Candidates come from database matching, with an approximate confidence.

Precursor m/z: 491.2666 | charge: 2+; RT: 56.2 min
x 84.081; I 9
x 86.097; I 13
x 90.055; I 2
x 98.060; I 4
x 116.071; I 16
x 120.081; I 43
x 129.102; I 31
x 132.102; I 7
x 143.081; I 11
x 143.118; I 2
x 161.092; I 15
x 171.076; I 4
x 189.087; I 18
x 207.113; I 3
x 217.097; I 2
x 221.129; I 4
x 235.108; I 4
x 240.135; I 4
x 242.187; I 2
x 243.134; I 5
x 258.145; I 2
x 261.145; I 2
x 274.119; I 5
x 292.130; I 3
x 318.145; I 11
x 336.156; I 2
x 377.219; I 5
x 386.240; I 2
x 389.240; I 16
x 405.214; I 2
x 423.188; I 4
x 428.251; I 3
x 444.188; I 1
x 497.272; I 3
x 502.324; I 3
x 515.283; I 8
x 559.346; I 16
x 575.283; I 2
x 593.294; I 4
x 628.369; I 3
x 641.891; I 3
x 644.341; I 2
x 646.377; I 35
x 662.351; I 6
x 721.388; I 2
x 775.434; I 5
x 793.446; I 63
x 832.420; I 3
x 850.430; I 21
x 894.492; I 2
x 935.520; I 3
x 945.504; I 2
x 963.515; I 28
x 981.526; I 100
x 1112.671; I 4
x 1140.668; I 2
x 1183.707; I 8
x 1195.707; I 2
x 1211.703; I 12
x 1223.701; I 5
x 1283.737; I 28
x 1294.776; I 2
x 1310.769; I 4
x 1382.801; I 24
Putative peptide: STFSGIKEL
Assignment confidence: 0.99
Precursor error: +0.8 ppm
Explained intensity: 67%
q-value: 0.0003
Precursor neutral mass: 980.519 Da
Residues whose order the peaks leave open: none
Peak assignments:
mz,ion
132.102,y1 +L
261.145,y2 +E
389.240,y3 +K
502.324,y4 +I
559.346,y5 +G
646.377,y6 +S
793.446,y7 +F
894.492,y8 +T
189.087,b2 +ST
336.156,b3 +F
423.188,b4 +S
593.294,b6 +GI
721.388,b7 +K
850.430,b8 +E
243.134,y2-H2O
628.369,y6-H2O
775.434,y7-H2O
171.076,b2-H2O
318.145,b3-H2O
575.283,b6-H2O
832.420,b8-H2O
161.092,a2
981.526,precursor
207.113,int. FS-CO
217.097,int. FS-H2O
235.108,int. FS
240.135,int. KE-H2O
242.187,int. IK
258.145,int. KE
274.119,int. FSG-H2O
292.130,int. FSG
386.240,int. SGIK
405.214,int. FSGI
428.251,int. GIKE
84.081,immonium K-NH3
86.097,immonium L/I
120.081,immonium F

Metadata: Derived from Homo sapiens. Sample details: run type: fraction series; strain: SK-N-MC expressing HLA-A*02:01; material: cells; health: Ewing sarcoma; treatment: untreated; extract: HLA class I peptides (bb7.2 immunoprecipitation); fraction: 1. Digestion: none; peptides measured without protease treatment. Instrument for these spectra: Orbitrap Fusion.